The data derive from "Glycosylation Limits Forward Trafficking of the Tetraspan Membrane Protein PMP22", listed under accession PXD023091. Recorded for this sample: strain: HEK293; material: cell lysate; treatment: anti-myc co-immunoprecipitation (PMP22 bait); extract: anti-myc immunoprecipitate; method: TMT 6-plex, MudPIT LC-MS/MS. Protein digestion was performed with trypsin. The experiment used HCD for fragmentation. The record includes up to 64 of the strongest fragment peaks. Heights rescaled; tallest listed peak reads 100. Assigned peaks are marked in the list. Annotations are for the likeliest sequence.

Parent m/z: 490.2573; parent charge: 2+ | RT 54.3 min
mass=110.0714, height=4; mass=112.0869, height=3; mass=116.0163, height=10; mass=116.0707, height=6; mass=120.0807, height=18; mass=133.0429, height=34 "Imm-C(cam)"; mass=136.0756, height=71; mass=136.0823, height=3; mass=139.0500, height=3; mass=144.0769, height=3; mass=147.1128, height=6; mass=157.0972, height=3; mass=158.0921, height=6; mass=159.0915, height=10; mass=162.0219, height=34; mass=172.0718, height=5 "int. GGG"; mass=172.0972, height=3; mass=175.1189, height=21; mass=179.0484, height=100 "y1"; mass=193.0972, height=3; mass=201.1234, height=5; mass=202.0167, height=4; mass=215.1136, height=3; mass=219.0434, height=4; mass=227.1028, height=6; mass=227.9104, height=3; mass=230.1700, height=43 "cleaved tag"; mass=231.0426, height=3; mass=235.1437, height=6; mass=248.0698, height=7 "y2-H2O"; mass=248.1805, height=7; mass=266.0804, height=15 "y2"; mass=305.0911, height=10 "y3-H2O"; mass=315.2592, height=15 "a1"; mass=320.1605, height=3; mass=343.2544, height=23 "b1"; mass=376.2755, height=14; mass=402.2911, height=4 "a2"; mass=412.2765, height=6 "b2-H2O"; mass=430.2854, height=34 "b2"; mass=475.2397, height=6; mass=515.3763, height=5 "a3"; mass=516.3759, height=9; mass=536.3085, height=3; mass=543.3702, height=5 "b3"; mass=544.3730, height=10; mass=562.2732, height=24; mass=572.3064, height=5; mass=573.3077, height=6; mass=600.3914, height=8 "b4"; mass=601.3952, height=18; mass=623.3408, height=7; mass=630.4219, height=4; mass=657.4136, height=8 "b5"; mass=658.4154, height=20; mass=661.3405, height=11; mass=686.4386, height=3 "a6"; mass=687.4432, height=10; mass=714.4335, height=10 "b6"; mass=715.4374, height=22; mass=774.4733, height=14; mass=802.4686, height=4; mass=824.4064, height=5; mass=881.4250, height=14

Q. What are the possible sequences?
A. (tmt)-ISIGGGSC(cam)
Certainty: almost certain, 99%
Runners-up: -